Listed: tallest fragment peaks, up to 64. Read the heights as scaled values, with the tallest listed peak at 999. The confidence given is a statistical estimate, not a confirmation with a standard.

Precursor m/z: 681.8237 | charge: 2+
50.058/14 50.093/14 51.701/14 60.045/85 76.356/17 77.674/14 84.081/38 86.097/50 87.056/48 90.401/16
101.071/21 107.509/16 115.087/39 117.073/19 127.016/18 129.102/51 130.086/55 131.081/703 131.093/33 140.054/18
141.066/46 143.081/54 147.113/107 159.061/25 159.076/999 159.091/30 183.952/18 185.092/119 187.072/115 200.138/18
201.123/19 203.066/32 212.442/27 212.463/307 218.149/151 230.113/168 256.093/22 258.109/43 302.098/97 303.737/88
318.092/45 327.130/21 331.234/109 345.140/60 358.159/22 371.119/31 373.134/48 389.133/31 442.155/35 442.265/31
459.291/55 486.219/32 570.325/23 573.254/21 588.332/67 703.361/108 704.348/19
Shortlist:
1. SAADDSLDEQLAK | 99%
Precursor error: +1.3 ppm
Explained intensity: 79%
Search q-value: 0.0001
Protein match: Late embryogenesis abundant protein (FTRO_0012200, A0A3F3GWU1)
Residues: 83-95
Organism: Fructobacillus tropaeoli
Residues the ladder does not order: S1-A2, D5-L7
Annotation:
- 60.045: a1
- 84.081: immonium K-NH3
- 86.097: immonium L/I
- 101.071: immonium Q
- 115.087: AA-CO internal
- 129.102: y1-H2O
- 130.086: y1-NH3
- 131.081: a2
- 141.066: b2-H2O
- 143.081: AA internal
- 147.113: y1
- 159.076: b2
- 187.072: AD internal
- 200.138: y2-H2O
- 201.123: y2-NH3
- 203.066: DS internal
- 218.149: y2
- 230.113: b3
- 258.109: EQ internal
- 302.098: ADD internal
- 318.092: DDS internal
- 327.130: b4-H2O
- 331.234: y3
- 345.140: b4
- 358.159: LDE internal
- 373.134: DEQ internal
- 389.133: ADDS internal
- 442.155: b5-H2O
- 442.265: y4-NH3
- 459.291: y4
- 486.219: LDEQ internal
- 570.325: y5-H2O
- 588.332: y5
- 703.361: y6

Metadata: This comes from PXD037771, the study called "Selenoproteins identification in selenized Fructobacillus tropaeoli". The biological material was derived from Fructobacillus tropaeoli. Conditions of this sample: strain: CRL 2034; material: cell-free extract; medium: MRSf; time: 24 h growth; extract: size-exclusion chromatography selenium peak fraction, trypsin digest. Digestion was done with trypsin. Instrument: Q Exactive HF; fragmentation: HCD.